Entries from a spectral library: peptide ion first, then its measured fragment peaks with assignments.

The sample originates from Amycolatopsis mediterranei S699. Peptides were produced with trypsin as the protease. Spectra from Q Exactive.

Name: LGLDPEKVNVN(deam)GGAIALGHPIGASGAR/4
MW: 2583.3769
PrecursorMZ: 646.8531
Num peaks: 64
178.053 46
183.150 3
185.129 4 internal AI
186.125 5 internal VN-CO
197.129 5
199.107 4 internal PE-CO
214.119 3 internal VN
215.139 5
219.417 3
227.103 11 internal PE
229.120 6 internal LD
240.135 3
260.197 3
283.145 4
284.197 6 b(3)+
286.140 12 internal GLD
301.113 5 internal N(deam)GGA
355.199 13 internal PEK
364.705 5 y(8)++
379.213 4
399.224 25 b(4)+
433.238 10 y(9)++
454.263 5 internal PEKV
461.746 6 y(10)++
470.221 4 internal DPEK
494.263 6
513.320 4
518.273 18 y(6)+
553.807 22 y(12)++
603.321 4
610.349 12 y(13)++
642.357 5 precursor-H2O++++
654.028 11 y(21)+++
667.370 12
674.374 6 y(15)++
683.347 4 b(14)++
702.885 19 y(16)++
713.391 13
728.405 100 y(8)+
740.394 20
740.893 33
751.900 5 y(17)-NH3++
760.398 34 y(17)++
762.064 5
764.362 4
767.723 4 y(24)+++
768.069 5
782.405 5
791.886 15
809.937 6 y(18)++
824.439 17 y(26)+++
838.946 5
848.931 4
849.420 5
852.458 5
865.459 15 y(9)+
866.954 18 y(19)++
867.463 26 y(19)++ iso1
916.485 12 y(20)++
922.482 34 y(10)+
966.522 11 b(9)+
992.501 4
1035.566 11 y(11)+
1106.602 16 y(12)+
How sure: high, 99%